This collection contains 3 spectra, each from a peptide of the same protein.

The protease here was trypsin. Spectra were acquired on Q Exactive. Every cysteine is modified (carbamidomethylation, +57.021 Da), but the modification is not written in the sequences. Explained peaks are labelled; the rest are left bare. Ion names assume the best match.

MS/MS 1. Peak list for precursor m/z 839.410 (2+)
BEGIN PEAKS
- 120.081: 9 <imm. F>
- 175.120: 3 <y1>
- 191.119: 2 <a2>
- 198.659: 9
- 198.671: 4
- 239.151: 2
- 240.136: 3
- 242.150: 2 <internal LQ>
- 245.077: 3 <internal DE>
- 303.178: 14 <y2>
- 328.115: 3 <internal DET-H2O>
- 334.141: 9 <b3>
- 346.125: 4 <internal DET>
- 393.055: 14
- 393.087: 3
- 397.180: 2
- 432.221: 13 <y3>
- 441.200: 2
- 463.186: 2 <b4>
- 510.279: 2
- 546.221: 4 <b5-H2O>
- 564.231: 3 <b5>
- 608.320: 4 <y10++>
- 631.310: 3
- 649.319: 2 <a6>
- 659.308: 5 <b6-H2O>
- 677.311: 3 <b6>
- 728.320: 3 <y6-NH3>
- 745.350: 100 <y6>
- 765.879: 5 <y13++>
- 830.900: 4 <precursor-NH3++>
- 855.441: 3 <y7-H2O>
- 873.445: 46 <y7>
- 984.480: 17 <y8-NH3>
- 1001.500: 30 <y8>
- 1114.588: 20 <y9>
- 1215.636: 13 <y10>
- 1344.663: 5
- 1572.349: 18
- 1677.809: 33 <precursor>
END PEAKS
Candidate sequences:
- FADETLQKPTDEQR: 99%

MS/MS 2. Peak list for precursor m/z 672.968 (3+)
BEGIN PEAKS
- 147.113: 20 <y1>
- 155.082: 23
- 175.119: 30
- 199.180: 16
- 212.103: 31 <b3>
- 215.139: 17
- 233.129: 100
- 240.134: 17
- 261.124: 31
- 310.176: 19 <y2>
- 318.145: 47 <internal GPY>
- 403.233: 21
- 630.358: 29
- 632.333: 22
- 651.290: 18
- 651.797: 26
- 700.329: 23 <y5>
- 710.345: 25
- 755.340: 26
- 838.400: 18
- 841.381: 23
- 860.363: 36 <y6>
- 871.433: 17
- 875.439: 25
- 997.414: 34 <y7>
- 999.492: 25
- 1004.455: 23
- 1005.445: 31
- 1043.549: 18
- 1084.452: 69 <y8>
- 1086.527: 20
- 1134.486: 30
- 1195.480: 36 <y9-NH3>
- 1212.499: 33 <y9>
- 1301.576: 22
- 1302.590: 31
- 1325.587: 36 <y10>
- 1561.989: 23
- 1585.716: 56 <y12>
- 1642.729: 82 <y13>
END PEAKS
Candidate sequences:
- GGPYGPYIQSHCFENYK: 99%
Likely co-fragmented peptide: EKEVDIPAEYMDEYKR (3+, m/z 672.32): y1 175.119, y5 710.345, y6 841.381, y7 1004.455, y10 1301.576

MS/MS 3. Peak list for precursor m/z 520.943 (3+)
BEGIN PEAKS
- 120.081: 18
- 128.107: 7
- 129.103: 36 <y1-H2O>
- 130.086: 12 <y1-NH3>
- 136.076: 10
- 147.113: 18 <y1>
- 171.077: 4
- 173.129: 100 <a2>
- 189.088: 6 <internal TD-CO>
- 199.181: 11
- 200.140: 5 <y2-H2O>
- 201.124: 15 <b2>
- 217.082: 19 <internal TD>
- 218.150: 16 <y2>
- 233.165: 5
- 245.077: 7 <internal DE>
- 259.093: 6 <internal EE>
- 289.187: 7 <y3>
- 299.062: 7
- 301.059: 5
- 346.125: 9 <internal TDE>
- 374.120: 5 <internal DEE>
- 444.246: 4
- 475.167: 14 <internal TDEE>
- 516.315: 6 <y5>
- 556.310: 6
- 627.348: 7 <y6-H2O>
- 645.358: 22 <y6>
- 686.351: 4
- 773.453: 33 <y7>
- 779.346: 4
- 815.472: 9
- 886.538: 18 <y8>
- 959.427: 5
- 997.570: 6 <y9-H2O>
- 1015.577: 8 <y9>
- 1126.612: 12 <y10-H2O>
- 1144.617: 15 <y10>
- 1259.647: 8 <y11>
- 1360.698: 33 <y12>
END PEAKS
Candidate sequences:
- SLTDEEIKENLAAK: 99%

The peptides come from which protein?
Glutamate--tRNA ligase (gltX, A0A0B7GWK5, Treponema phagedenis).

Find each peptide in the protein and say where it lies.
GGPYGPYIQSHCFENYK (75-91), SLTDEEIKENLAAK (135-148), FADETLQKPTDEQR (363-376).

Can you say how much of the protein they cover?
That is 45 of 506 residues, so 9%.